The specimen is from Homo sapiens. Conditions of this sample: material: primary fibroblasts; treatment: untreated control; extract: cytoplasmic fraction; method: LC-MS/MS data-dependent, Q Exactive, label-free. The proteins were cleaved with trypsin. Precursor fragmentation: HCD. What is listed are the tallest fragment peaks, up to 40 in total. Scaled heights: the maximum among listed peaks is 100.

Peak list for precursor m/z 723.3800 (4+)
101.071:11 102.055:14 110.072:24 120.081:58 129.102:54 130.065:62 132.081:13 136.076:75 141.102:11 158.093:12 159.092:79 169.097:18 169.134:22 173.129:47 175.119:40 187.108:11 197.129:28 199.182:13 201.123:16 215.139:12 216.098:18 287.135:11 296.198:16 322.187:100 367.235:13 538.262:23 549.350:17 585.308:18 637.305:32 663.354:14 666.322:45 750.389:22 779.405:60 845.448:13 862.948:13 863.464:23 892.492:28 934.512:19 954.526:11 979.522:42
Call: KGLHLYGTQGNVGLTNAWSIIQTDFR as its M+1 isotope
Assignment confidence: more likely than not, 75%
Next best: KGLHLYGTQGNVGLTN[Deamidated]AWSIIQTDFR - less likely, 10%
A deamidated peptide is hard to tell from a heavier isotope of the unmodified one.
Protein match: Tetraspanin-4 (TSPAN4, O14817)
Precursor neutral mass: 2889.491 Da (M+1 peak)
Annotation (top candidate): 101.071 is imm. Q, 110.072 is imm. H, 120.081 is imm. F, 136.076 is imm. Y, 141.102 is b3-H2O^2, 158.093 is y1-NH3, 159.092 is imm. W, 169.097 is b2-NH3, 173.129 is int(SI-CO), 175.119 is y1, 197.129 is int(LT-H2O), 201.123 is int(SI), 215.139 is int(LT), 216.098 is int(TN), 287.135 is int(GTQ), 322.187 is y2, 538.262 is y4, 549.350 is b5, 585.308 is b11^2, 663.354 is b13^2, 666.322 is y5, 779.405 is y6, 862.948 is b17^2, 892.492 is y7, 979.522 is y8